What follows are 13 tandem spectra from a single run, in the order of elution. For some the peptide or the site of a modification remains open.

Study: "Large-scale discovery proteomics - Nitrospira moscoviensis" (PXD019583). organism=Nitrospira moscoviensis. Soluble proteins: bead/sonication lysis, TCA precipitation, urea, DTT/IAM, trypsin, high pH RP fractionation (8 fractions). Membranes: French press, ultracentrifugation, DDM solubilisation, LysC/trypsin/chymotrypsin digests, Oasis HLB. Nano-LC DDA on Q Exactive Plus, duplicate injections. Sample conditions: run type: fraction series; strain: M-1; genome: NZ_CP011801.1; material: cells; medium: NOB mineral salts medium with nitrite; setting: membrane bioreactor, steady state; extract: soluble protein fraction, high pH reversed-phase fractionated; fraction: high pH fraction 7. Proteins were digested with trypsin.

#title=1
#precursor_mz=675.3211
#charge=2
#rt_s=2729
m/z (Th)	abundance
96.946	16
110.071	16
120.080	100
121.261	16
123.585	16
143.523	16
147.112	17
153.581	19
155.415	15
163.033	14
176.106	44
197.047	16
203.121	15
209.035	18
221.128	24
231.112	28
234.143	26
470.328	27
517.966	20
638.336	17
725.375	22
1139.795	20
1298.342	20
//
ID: FTTGAM[Oxidation]SFGSISK
Conf.: 90%
Interpreted peaks: 147.112 = y1; 234.143 = y2; 725.375 = y7; 231.112 = b2-H2O; 221.128 = a2; 120.080 = imm F

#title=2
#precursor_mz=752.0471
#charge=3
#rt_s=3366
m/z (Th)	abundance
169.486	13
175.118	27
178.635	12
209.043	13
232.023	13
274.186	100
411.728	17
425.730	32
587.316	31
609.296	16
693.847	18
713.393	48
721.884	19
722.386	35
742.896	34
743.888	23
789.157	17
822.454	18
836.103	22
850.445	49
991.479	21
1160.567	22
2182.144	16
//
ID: GRLDLSAHPFTTSFHPTDVR
Conf.: 90%
Interpreted peaks: 175.118 = y1; 274.186 = y2; 587.316 = y5; 1160.567 = y10; 713.393 = b7; 850.445 = b8; 425.730 = b8^2+; 693.847 = y12-H2O^2+; 822.454 = a8

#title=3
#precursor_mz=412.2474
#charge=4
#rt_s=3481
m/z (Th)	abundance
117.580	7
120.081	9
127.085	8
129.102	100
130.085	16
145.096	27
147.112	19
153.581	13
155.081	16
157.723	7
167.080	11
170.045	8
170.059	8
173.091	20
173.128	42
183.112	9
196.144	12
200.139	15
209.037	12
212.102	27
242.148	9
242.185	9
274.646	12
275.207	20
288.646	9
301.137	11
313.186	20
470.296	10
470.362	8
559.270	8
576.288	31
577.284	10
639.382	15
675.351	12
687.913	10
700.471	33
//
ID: ATVPNINHVLQALKK
Conf.: 90%
Interpreted peaks: 147.112 = y1; 275.207 = y2; 700.471 = y6; 639.382 = y11^2+; 687.913 = y12^2+; 173.091 = b2; 129.102 = y1-H2O; 130.085 = y1-NH3; 155.081 = b2-H2O; 145.096 = a2; 313.186 = internal-LQA; 576.288 = internal-PNINH; 675.351 = internal-PNINHV

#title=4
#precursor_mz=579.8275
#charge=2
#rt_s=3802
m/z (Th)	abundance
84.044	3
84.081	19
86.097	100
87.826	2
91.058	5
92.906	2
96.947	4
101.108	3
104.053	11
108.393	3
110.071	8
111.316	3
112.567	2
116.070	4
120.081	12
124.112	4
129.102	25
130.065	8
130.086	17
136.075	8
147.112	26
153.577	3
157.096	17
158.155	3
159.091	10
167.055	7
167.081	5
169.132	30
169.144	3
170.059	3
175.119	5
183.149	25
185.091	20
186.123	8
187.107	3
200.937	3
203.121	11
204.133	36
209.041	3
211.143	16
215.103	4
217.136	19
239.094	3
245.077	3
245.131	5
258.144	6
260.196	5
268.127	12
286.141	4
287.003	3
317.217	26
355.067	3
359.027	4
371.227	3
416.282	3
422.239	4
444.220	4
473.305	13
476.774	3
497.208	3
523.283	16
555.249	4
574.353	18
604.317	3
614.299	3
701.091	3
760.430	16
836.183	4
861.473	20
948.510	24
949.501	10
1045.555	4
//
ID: LPSTWTGVLGK
Conf.: 99%
Interpreted peaks: 147.112 = y1; 204.133 = y2; 317.217 = y3; 416.282 = y4; 473.305 = y5; 574.353 = y6; 760.430 = y7; 861.473 = y8; 948.510 = y9; 1045.555 = y10; 523.283 = y10^2+; 211.143 = b2; 129.102 = y1-H2O; 130.086 = y1-NH3; 186.123 = y2-H2O; 187.107 = y2-NH3; 422.239 = y8-H2O^2+; 183.149 = a2; 157.096 = internal-GV; 167.081 = internal-PS-H2O; 185.091 = internal-PS; 258.144 = internal-TGV; 371.227 = internal-TGVL; 444.220 = internal-WTGV; 84.081 = imm K-NH3; 86.097 = imm L/I; 101.108 = imm K; 159.091 = imm W

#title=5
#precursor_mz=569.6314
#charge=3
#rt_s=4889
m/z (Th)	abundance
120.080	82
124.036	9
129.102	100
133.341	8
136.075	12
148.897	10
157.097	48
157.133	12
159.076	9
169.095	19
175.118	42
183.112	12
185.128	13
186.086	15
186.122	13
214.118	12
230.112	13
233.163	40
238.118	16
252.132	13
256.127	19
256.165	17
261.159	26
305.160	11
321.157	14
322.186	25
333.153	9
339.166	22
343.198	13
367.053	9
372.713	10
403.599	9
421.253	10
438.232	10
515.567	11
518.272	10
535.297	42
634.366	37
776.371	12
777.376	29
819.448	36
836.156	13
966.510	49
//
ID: GVEPASTVFGQVNVFR
Conf.: 99%
Interpreted peaks: 175.118 = y1; 322.186 = y2; 421.253 = y3; 535.297 = y4; 634.366 = y5; 819.448 = y7; 966.510 = y8; 157.097 = b2; 305.160 = y2-NH3; 518.272 = y4-NH3; 129.102 = a2; 159.076 = internal-AS; 169.095 = internal-PA; 186.086 = internal-GQ; 186.122 = internal-VN-CO; 214.118 = internal-VN; 238.118 = internal-PAS-H2O; 256.127 = internal-PAS; 333.153 = internal-FGQ; 120.080 = imm F

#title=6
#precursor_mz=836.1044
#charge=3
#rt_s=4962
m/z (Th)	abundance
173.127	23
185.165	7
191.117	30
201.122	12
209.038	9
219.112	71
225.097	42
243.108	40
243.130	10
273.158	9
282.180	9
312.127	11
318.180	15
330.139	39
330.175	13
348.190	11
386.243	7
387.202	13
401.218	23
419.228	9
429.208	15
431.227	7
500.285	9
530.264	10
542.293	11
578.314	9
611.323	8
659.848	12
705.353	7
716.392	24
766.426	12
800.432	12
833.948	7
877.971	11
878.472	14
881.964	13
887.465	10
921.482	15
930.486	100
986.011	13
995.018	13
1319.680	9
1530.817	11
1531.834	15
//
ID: FAVSLEPPGGRPQPTGPLYLVSHS
Conf.: 90%
Interpreted peaks: 243.108 = y2; 330.139 = y3; 429.208 = y4; 542.293 = y5; 705.353 = y6; 881.964 = y17^2+; 930.486 = y18^2+; 995.018 = y19^2+; 219.112 = b2; 318.180 = b3; 225.097 = y2-H2O; 312.127 = y3-H2O; 800.432 = y7-H2O; 921.482 = y18-H2O^2+; 986.011 = y19-H2O^2+; 387.202 = b4-H2O; 500.285 = b5-H2O; 1319.680 = b13-NH3; 659.848 = b13-H2O^2+; 191.117 = a2; 173.127 = internal-SL-CO; 201.122 = internal-SL; 431.227 = internal-GPLY

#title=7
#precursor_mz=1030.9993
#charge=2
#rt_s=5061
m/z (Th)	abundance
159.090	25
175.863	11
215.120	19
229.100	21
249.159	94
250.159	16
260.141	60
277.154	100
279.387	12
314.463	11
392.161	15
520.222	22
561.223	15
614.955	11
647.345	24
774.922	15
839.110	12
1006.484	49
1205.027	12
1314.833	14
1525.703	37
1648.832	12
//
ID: YLMKPMYQPFDNSWLK
Conf.: 90%
Interpreted peaks: 647.345 = y5; 1006.484 = y8; 1525.703 = y12; 277.154 = b2; 249.159 = a2; 229.100 = internal-PM; 260.141 = internal-MK; 392.161 = internal-PMY; 520.222 = internal-PMYQ; 159.090 = imm W

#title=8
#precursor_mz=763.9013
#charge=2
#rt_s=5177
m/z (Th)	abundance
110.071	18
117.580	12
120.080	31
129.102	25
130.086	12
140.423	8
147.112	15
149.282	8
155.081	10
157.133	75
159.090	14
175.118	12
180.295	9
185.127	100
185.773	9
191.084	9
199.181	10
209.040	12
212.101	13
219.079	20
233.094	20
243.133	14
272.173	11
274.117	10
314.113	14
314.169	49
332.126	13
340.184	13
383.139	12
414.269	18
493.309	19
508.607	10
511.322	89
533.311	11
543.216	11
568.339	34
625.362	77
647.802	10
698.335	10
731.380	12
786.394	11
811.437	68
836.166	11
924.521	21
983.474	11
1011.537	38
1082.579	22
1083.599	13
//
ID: ALEMASLWGGPPGLK
Conf.: 99%
Interpreted peaks: 147.112 = y1; 414.269 = y4; 511.322 = y5; 568.339 = y6; 625.362 = y7; 811.437 = y8; 924.521 = y9; 1011.537 = y10; 1082.579 = y11; 185.127 = b2; 314.169 = b3; 129.102 = y1-H2O; 130.086 = y1-NH3; 157.133 = a2; 155.081 = internal-GP; 212.101 = internal-GGP; 243.133 = internal-LE; 314.113 = internal-EMA-H2O; 332.126 = internal-EMA; 159.090 = imm W

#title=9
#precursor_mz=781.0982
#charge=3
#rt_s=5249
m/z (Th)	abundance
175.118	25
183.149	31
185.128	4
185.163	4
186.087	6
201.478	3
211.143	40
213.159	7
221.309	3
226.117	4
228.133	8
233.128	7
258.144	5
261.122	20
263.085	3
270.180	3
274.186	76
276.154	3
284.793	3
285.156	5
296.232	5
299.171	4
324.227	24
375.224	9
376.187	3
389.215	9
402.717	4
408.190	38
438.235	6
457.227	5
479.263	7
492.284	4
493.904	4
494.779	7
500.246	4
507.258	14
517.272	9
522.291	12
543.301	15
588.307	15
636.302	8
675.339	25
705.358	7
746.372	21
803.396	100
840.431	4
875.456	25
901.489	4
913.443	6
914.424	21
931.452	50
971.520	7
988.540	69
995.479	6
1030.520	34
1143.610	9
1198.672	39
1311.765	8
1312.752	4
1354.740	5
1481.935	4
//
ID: KSVFENVALPLIVQGASAQDVR
Conf.: 99%
Interpreted peaks: 175.118 = y1; 274.186 = y2; 389.215 = y3; 517.272 = y4; 588.307 = y5; 675.339 = y6; 746.372 = y7; 803.396 = y8; 931.452 = y9; 1030.520 = y10; 1143.610 = y11; 705.358 = b6; 402.717 = b7^2+; 875.456 = b8; 438.235 = b8^2+; 988.540 = b9; 494.779 = b9^2+; 543.301 = b10^2+; 1198.672 = b11; 1311.765 = b12; 500.246 = y4-NH3; 913.443 = y9-H2O; 914.424 = y9-NH3; 457.227 = y9-H2O^2+; 507.258 = y10-NH3^2+; 971.520 = b9-NH3; 183.149 = internal-LP-CO; 185.128 = internal-AL; 185.163 = internal-IV-CO; 186.087 = internal-QG; 211.143 = internal-LP; 213.159 = internal-IV; 228.133 = internal-VQ; 285.156 = internal-NVA; 324.227 = internal-LPL; 376.187 = internal-VFE

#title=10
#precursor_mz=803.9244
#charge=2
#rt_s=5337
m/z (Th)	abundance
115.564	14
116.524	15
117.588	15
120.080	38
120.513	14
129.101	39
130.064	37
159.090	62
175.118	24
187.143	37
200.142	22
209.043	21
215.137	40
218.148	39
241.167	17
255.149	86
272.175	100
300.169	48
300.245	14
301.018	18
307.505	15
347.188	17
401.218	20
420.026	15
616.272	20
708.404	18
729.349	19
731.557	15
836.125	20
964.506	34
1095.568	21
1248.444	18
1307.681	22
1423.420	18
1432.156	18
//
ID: WLTLEAGQFTIEAK
Conf.: 90%
Interpreted peaks: 218.148 = y2; 347.188 = y3; 964.506 = y9; 1307.681 = y12; 300.169 = b2; 401.218 = b3; 129.101 = y1-H2O; 272.175 = a2; 187.143 = internal-LT-CO; 215.137 = internal-LT; 120.080 = imm F; 159.090 = imm W

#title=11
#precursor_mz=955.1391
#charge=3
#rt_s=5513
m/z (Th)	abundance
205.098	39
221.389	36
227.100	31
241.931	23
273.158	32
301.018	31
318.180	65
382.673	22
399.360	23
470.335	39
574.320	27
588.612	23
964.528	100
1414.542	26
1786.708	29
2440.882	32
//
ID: GFLLWSVDYPEASSVTM[Oxidation]PAVVASGHAR
Conf.: 60%
Other contenders: anything else (40%)
Interpreted peaks: 964.528 = y10; 205.098 = b2; 318.180 = b3

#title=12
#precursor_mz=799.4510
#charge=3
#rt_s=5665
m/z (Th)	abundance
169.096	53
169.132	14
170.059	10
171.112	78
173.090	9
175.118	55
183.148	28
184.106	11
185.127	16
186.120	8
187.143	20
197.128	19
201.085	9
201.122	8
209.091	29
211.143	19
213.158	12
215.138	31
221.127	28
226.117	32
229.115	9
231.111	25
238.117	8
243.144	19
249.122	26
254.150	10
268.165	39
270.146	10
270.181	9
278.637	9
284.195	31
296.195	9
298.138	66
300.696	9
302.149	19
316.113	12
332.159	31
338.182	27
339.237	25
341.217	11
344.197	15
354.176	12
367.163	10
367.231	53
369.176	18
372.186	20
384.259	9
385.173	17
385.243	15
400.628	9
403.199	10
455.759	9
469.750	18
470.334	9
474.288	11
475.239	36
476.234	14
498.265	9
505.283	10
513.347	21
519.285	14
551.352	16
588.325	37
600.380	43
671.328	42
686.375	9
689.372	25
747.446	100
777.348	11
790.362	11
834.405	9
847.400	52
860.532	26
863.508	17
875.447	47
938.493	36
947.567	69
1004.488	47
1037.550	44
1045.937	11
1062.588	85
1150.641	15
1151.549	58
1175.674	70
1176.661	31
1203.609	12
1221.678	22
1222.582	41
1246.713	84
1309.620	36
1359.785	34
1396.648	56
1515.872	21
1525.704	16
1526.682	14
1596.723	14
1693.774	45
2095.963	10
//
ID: NKEEGLPIGVIAIDSIFSPIKR
Conf.: 99%
Interpreted peaks: 175.118 = y1; 513.347 = y4; 600.380 = y5; 300.696 = y5^2+; 747.446 = y6; 860.532 = y7; 947.567 = y8; 474.288 = y8^2+; 1062.588 = y9; 1175.674 = y10; 1246.713 = y11; 1359.785 = y12; 1515.872 = y14; 863.508 = y16^2+; 243.144 = b2; 372.186 = b3; 671.328 = b6; 938.493 = b9; 469.750 = b9^2+; 1037.550 = b10; 519.285 = b10^2+; 1150.641 = b11; 1221.678 = b12; 226.117 = b2-NH3; 354.176 = b3-H2O; 344.197 = a3; 268.165 = internal-GLP; 270.181 = internal-IGV; 316.113 = internal-EEG; 332.159 = internal-FSP; 339.237 = internal-PIK; 341.217 = internal-GVIA; 367.231 = internal-PIGV; 551.352 = internal-PIGVIA
Probably co-isolated: AVLTFTAPAESSAFEWTLHYR (3+, m/z 799.73): 171.112 = b2; 284.195 = b3; 338.182 = y2; 385.243 = b4; 475.239 = y3; 588.325 = y4; 689.372 = y5; 875.447 = y6; 1004.488 = y7; 1309.620 = y10; 1525.704 = y12

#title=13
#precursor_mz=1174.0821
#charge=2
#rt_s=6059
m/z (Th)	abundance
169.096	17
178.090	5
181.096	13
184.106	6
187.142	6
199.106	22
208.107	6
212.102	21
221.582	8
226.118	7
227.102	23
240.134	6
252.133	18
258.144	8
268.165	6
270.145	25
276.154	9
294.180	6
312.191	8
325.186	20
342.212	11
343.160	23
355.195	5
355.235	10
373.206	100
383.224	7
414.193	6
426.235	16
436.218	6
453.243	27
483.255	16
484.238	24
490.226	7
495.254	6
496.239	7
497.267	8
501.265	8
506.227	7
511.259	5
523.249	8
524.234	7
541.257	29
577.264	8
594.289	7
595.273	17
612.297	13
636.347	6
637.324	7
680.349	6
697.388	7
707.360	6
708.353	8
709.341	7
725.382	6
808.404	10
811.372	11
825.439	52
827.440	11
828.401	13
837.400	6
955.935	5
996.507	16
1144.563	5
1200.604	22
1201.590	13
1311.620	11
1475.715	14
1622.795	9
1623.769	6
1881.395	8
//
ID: APTLNDLFFQGFGNPNLQPEK
Conf.: 99%
Interpreted peaks: 276.154 = y2; 373.206 = y3; 501.265 = y4; 825.439 = y7; 996.507 = y9; 1200.604 = y11; 1475.715 = y13; 1622.795 = y14; 169.096 = b2; 270.145 = b3; 383.224 = b4; 497.267 = b5; 612.297 = b6; 725.382 = b7; 258.144 = y2-H2O; 355.195 = y3-H2O; 483.255 = y4-H2O; 484.238 = y4-NH3; 808.404 = y7-NH3; 1311.620 = y12-NH3; 252.133 = b3-H2O; 594.289 = b6-H2O; 595.273 = b6-NH3; 707.360 = b7-H2O; 708.353 = b7-NH3; 355.235 = a4; 697.388 = a7; 181.096 = internal-PT-H2O; 184.106 = internal-NP-CO; 199.106 = internal-PT; 212.102 = internal-NP; 226.118 = internal-QP; 227.102 = internal-PE; 294.180 = internal-PTL-H2O; 312.191 = internal-PTL; 325.186 = internal-PNL; 343.160 = internal-LND; 426.235 = internal-PTLN; 453.243 = internal-PNLQ; 490.226 = internal-NDLF; 523.249 = internal-DLFF; 541.257 = internal-PTLND